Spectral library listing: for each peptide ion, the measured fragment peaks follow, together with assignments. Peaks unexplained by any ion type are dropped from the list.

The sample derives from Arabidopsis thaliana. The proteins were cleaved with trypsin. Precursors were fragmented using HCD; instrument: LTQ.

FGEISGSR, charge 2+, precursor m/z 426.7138
102.055	23	imm. E
120.081	100	imm. F
158.092	3	y1-NH3
175.119	22	y1
177.102	13	a2
205.097	24	b2
245.127	4	y2-NH3
319.173	8	y3
334.138	13	b3
406.204	32	y4
519.288	21	y5
648.329	13	y6
705.351	31	y7
Est. probability: 0.99

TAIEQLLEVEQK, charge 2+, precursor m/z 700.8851
101.071	53	imm. Q
129.102	41	y1-H2O
130.086	25	y1-NH3
145.097	58	a2
147.113	60	y1
173.092	100	b2
275.171	32	y2
286.176	36	b3
386.202	34	y3-H2O
404.215	25	y3
503.283	41	y4
632.326	45	y5
745.410	52	y6
858.495	36	y7
986.549	25	y8
1115.589	47	y9
Est. probability: 0.99

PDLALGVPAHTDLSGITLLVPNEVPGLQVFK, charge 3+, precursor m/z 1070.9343
212.103	8	PN internal
213.087	11	b2
215.139	8	IT internal
294.180	5	y2
326.170	21	b3
328.223	7	ITL internal
341.144	17	PNE internal
396.225	7	PGLQ internal
397.207	20	b4
440.213	18	VPNE internal
482.300	6	a5
495.292	11	PGLQV internal
510.291	14	b5
521.309	8	y4
567.311	10	b6
614.340	20	y11 2+
638.387	6	a7
666.382	22	b7
722.874	9	b15 2+
779.413	11	b16 2+
788.465	74	y7
820.935	48	b17-H2O 2+
829.939	25	b17 2+
877.477	20	b18-H2O 2+
886.481	13	b18 2+
943.022	6	b19 2+
1016.576	4	y9
1130.619	4	y10
1227.672	100	y11
1326.741	14	y12
1439.832	5	y13
1557.834	5	b16
Est. probability: 0.99

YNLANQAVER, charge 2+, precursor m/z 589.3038
136.076	100	imm. Y
175.119	41	y1
261.086	16	b2-NH3
278.113	81	b2
304.161	13	y2
391.197	14	b3
474.268	20	y4
716.367	45	y6
787.404	48	y7
900.493	28	y8
Est. probability: 0.99

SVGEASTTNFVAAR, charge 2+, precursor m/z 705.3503
120.081	11	imm. F
159.074	14	AS internal
159.112	100	a2
171.112	16	VA internal
175.119	28	y1
187.071	32	GE internal
187.107	44	b2
216.097	10	TN internal
244.126	20	b3
246.152	8	y2
258.108	25	GEA internal
317.192	17	y3
345.173	7	a4
355.159	8	b4-H2O
373.170	10	b4
416.262	11	y4
563.330	9	y5
677.372	16	y6
778.421	25	y7
879.466	25	y8
966.497	53	y9
1037.535	42	y10
1223.595	33	y12
Est. probability: 0.90